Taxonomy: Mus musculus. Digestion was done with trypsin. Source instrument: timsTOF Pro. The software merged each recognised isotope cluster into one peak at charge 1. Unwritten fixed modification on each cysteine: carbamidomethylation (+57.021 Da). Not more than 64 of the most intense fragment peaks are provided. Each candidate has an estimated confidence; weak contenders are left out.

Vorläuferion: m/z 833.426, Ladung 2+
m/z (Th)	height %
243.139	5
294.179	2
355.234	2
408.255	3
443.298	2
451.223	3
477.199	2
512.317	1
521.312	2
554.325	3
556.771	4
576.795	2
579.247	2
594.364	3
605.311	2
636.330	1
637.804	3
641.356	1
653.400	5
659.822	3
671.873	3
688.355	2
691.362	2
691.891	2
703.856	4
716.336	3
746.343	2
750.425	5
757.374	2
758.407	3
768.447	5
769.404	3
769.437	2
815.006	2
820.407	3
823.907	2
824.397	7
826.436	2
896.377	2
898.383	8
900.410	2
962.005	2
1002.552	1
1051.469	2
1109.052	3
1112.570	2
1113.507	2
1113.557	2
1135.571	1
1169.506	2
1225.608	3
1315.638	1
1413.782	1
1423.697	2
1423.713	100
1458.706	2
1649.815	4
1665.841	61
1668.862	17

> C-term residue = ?
The residue is lysine (K).

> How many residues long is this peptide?
Peptide length = 13 residues.

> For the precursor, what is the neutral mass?
Mass (neutral) 1664.837 Da, computed as (m/z − 1.00728) × 2.

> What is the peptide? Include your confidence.
ELPTLK[+86.0368]DM[+15.9949]DFLNK
ID confidence: 0.90
Close rivals: none found

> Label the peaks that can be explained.
b2	243.139
int(K[+86.0368]DM[+15.9949])	477.199
y4	521.312
b5	554.325
y8++	556.771
y5	636.330
b10-H2O++	637.804
y11-NH3++	703.856
b6-H2O	750.425
b6	768.447
y7	898.383
y9	1225.608
y11	1423.713
precursor	1665.841

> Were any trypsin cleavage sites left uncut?
Zero.

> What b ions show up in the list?
b2, b5 and b6.